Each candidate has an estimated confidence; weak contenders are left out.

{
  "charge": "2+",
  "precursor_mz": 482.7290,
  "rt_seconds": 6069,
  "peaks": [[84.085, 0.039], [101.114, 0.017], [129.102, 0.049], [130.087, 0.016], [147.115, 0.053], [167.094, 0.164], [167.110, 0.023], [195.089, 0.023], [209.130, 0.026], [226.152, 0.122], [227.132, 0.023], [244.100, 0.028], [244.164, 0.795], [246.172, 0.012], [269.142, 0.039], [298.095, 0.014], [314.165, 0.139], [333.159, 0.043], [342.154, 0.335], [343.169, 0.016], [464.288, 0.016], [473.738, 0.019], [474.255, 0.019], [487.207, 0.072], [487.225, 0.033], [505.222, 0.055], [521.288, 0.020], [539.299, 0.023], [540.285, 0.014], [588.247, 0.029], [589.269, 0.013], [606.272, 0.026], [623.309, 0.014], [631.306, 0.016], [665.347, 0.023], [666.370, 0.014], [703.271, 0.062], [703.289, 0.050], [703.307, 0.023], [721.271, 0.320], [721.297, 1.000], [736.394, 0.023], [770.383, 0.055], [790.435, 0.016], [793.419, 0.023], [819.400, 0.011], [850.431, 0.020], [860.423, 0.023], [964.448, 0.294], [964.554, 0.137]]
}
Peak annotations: 147.115: y(1) +K, 244.164: y(2) +P, 623.309: y(5) +YTD, 770.383: y(6) +F, 195.089: b(1) +[Carbamidomethyl]-H, 342.154: b(2) +F, 505.222: b(3) +Y, 606.272: b(4) +T, 721.297: b(5) +D, 129.102: y(1)-H2O, 130.087: y(1)-NH3, 487.207: b(3)-H2O, 588.247: b(4)-H2O, 703.289: b(5)-H2O, 167.094: a(1), 314.165: a(2)
Proposed peptides:
- [Carbamidomethyl]-HFYTDPK (0.55)
- H[Carbamidomethyl]FYTDPK (0.35)
The site of the modification is ambiguous.
Measured neutral mass: 963.443 Da

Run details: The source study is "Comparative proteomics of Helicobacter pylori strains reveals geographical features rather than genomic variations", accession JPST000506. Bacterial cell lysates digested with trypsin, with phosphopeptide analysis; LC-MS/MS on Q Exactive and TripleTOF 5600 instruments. Sample conditions: organism: Helicobacter pylori. Enzymatic digestion was performed using trypsin.